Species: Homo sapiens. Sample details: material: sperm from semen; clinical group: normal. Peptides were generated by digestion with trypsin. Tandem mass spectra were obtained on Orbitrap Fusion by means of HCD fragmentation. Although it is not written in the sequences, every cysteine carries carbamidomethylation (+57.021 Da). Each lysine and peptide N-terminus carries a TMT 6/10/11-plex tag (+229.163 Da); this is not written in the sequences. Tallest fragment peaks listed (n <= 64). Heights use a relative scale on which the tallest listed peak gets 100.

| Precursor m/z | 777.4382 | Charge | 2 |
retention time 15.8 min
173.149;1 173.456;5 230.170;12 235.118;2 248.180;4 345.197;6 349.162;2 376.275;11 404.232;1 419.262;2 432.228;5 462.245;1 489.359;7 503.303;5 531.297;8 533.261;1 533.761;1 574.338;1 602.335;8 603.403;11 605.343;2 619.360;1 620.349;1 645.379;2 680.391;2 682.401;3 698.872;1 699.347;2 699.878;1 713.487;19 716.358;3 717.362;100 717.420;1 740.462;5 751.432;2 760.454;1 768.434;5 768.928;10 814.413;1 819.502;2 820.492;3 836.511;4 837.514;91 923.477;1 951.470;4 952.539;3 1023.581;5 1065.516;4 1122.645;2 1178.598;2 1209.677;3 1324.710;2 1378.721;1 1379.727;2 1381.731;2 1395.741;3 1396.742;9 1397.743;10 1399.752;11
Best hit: DSVADPHNLK
Reliability: 99%
Runners-up: none close
Molecular formula: C62[13C]8H114N16[15N]2O21
Neutral mass: 1552.862 Da
Residues whose order the peaks leave open: none
Fragment annotation:
m/z 376.28: y1
m/z 489.36: y2
m/z 603.40: y3
m/z 740.46: y4
m/z 837.51: y5
m/z 419.26: y5^2
m/z 952.54: y6
m/z 1023.58: y7
m/z 1122.65: y8
m/z 1209.68: y9
m/z 605.34: y9^2
m/z 345.20: b1
m/z 432.23: b2
m/z 531.30: b3
m/z 602.34: b4
m/z 717.36: b5
m/z 814.41: b6
m/z 951.47: b7
m/z 1065.52: b8
m/z 533.26: b8^2
m/z 1178.60: b9
m/z 820.49: y5-NH3
m/z 699.35: b5-H2O
m/z 404.23: a2
m/z 503.30: a3
m/z 574.34: a4
m/z 923.48: a7
m/z 768.43: prec-H2O^2
m/z 768.93: prec-NH3^2
m/z 235.12: internal PH
m/z 349.16: internal PHN
m/z 462.25: internal PHNL
m/z 230.17: tag ion
m/z 533.76: b8^2+i